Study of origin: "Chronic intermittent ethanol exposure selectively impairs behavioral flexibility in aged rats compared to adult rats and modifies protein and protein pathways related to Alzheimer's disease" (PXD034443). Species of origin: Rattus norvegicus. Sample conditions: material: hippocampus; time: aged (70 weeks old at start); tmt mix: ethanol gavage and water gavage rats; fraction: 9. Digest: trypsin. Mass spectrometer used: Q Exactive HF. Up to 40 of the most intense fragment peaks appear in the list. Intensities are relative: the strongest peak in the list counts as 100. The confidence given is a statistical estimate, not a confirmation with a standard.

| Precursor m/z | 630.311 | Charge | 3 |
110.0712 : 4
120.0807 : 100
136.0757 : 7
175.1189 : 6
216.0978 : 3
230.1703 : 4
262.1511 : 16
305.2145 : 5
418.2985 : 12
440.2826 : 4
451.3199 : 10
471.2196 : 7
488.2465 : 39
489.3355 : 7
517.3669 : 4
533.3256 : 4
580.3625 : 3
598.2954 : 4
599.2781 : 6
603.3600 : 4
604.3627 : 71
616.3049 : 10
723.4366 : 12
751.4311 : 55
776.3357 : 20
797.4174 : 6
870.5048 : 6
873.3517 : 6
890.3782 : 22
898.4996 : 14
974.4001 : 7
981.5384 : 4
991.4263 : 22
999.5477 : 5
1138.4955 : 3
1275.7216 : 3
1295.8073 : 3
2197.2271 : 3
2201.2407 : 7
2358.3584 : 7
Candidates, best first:
1) (tmtpro)-LADFFTNC(cam)QPESR, 0.99
Modifications: a TMTpro tag on the N-terminus and carbamidomethylation on C8 | Calculated monoisotopic mass: 1887.9110 Da | Intensity explained: 86% | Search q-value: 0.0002 | From protein: GDNF family receptor alpha-1 (Gfra1, Q62997) | Location: 260-272 | Order not shown by the fragments: P10-E11
Matched peaks:
ion	m/z
imm(F)	120.08
b3+	604.36
b4+	751.43
y4+	488.25
y8+	991.43
y7+	890.38
y6+	776.34
y2+	262.15
b5+	898.50
a4+	723.44
b1+	418.30
y5+	616.30
b2+	489.34
y8-NH3+	974.40
y4-NH3+	471.22
y1+	175.12
y7-NH3+	873.35
a5+	870.50
y5-NH3+	599.28
b6+	999.55
intact tag	305.21
y5-H2O+	598.30
b6-H2O+	981.54
int. TN	216.10
y9+	1138.50